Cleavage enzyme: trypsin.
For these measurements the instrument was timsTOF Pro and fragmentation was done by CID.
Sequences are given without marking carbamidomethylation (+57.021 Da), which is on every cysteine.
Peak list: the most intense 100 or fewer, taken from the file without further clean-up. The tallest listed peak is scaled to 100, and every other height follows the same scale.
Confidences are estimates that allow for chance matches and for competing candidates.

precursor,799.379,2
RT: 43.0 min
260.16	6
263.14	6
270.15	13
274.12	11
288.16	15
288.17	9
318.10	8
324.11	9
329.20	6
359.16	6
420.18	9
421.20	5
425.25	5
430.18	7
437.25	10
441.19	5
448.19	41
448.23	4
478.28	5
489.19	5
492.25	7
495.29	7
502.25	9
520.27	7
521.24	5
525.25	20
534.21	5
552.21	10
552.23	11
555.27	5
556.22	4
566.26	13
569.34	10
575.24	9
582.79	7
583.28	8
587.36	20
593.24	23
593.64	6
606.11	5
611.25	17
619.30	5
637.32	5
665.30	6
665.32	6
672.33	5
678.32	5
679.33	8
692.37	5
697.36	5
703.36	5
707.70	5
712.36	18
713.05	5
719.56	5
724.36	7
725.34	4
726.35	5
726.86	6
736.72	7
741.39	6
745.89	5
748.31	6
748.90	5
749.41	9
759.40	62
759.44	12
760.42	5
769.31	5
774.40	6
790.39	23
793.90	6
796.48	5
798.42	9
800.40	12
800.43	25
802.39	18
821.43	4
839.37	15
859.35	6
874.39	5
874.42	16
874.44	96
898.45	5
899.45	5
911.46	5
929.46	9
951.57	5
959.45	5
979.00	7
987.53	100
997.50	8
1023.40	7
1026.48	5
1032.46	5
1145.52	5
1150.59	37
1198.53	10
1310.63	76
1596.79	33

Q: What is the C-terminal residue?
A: Arginine [R].

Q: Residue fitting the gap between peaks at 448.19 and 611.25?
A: A residue mass of 163.06, that of tyrosine (Y), matches the observed gap of 163.06.

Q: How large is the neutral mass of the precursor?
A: That works out to 1596.743 Da: (m/z − 1.00728) × 2.

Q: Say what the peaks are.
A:
mz,ion
587.36,y5
759.40,y7 +GD
874.44,y8 +D
987.53,y9 +I
1150.59,y10 +Y
1310.63,y11 +C
712.36,y12 2+ +I
288.16,b3 +SSI
448.19,b4 +C
611.25,b5 +Y
839.37,b7 +ID
569.34,y5-H2O
741.39,y7-H2O
703.36,y12-H2O 2+
270.15,b3-H2O
430.18,b4-H2O
593.24,b5-H2O
260.16,a3
790.39,precursor-H2O 2+

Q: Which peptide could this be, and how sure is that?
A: {"SSICYIDGDEGILR": 0.99}

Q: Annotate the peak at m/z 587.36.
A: The ion y5 accounts for m/z 587.36: the last 5 residues (EGILR), charge 1+.